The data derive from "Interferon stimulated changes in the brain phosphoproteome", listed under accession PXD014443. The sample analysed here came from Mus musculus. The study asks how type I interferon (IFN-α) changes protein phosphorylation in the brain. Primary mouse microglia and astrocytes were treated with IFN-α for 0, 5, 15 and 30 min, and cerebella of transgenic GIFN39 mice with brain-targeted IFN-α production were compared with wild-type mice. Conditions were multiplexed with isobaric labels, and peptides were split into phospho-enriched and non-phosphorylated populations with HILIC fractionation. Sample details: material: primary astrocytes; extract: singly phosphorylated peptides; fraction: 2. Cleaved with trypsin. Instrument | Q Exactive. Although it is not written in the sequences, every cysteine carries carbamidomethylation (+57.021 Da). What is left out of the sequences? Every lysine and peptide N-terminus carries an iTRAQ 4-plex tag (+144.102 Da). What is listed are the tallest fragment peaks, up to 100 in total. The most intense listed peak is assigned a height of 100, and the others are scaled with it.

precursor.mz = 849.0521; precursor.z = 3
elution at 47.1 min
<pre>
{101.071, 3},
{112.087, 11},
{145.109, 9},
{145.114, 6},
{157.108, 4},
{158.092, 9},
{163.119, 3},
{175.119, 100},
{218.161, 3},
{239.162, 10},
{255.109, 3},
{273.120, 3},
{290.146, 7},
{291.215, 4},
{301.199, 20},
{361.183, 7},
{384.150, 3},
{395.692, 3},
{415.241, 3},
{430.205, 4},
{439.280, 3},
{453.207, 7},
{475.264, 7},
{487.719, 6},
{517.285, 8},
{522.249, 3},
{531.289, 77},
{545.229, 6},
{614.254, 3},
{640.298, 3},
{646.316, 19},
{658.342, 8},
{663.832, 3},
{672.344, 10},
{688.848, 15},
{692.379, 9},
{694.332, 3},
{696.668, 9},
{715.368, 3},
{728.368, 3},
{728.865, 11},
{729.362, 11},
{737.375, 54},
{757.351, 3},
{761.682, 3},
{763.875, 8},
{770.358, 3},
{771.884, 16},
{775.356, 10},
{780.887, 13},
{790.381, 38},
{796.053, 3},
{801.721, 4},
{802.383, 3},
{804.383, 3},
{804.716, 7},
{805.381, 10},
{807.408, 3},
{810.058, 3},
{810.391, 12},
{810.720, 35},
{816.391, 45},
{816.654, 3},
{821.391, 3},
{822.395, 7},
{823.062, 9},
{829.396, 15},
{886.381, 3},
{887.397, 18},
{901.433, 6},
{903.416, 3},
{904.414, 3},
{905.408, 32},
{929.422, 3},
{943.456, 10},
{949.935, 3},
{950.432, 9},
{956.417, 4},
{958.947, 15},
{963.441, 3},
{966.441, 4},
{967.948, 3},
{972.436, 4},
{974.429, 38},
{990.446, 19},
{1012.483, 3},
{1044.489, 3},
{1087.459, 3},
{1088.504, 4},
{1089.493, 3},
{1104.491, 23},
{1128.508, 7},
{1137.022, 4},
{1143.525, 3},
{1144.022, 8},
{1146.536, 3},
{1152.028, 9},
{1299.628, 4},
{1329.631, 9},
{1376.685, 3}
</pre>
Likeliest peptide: TDRGTDDS[Phospho]PKNSQEDLQDR, probability 99%
Mods: phosphorylation on S8
Mass error: +0.5 ppm
Backbone bonds with an ion: 14 of 18
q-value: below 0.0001
Observed mass: 2544.134 Da
Fragment annotation:
175.119 y1
290.146 y2
531.289 y4
646.316 y5
775.356 y6
903.416 y7
990.446 y8
1104.491 y9
1376.685 y10
688.848 y10^2
737.375 y11^2
361.183 b2
517.285 b3
790.381 b6
395.692 b6^2
905.408 b7
453.207 b7^2
1128.508 b17^2
157.108 y1-H2O
158.092 y1-NH3
273.120 y2-NH3
757.351 y6-H2O
886.381 y7-NH3
972.436 y8-H2O
1087.459 y9-NH3
728.368 y11-H2O^2
728.865 y11-NH3^2
771.884 y12-H3PO4^2
829.396 y13-H3PO4^2
887.397 b7-H2O
974.429 b8-H3PO4
487.719 b8-H3PO4^2
672.344 b10-H3PO4^2
729.362 b11-H3PO4^2
901.433 b14-H3PO4^2
958.947 b15-H3PO4^2
1137.022 b18-H3PO4^2
218.161 a1
816.391 p-H3PO4^3
430.205 internal DRGT
101.071 Imm-Q
112.087 Imm-R-NH3
145.109 tag ion
904.414 y7 isotope